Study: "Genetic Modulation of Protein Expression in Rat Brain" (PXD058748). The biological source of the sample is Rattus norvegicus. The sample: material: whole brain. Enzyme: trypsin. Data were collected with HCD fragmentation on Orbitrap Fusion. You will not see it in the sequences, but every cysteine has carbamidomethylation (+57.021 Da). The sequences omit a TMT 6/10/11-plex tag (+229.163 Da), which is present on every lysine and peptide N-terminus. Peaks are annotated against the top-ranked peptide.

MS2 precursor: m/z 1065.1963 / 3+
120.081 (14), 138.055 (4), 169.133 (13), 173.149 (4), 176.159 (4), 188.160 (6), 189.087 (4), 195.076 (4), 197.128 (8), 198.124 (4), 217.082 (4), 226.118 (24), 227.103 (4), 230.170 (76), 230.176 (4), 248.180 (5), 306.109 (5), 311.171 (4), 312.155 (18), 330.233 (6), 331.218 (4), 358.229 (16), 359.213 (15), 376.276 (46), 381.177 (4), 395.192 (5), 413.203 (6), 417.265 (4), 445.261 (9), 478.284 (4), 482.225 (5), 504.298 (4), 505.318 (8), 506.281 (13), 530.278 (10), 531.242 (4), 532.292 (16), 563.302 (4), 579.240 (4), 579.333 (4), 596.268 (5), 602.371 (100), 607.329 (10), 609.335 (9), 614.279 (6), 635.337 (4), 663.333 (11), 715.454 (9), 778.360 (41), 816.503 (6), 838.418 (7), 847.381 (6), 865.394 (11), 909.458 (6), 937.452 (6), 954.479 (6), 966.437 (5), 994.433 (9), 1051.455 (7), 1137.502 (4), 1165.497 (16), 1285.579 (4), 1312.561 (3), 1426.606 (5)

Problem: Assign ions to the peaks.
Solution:
376.28 y1 +K
505.32 y2 +E
602.37 y3 +P
715.45 y4 +I
816.50 y5 +T
358.23 b1 +Q
445.26 b2 +S
532.29 b3 +S
663.33 b4 +M
778.36 b5 +D
865.39 b6 +S
994.43 b7 +E
1051.46 b8 +G
1165.50 b9 +N
1312.56 b10 +F
1426.61 b11 +N
847.38 b6-H2O
330.23 a1
417.27 a2
504.30 a3
635.34 a4
966.44 a7
1137.50 a9
169.13 int(PV-CO)
189.09 int(TS)
197.13 int(PV)
198.12 int(PQ-CO)
217.08 int(SE)
226.12 int(PQ)
227.10 int(PE)
312.16 int(PVD)
413.20 int(PVDT)
614.28 int(PVDTSN)
120.08 F immonium
230.17 intact tag

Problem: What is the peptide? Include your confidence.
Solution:
#1 QSSMDSEGNFNPQPVDTSNITIPEK | very strong

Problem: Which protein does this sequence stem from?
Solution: Ryanodine receptor 2 (Ryr2, B0LPN4), residues 2684 to 2708.

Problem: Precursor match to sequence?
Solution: m/z calculated: 1065.1956. Resulting error: +0.6 ppm.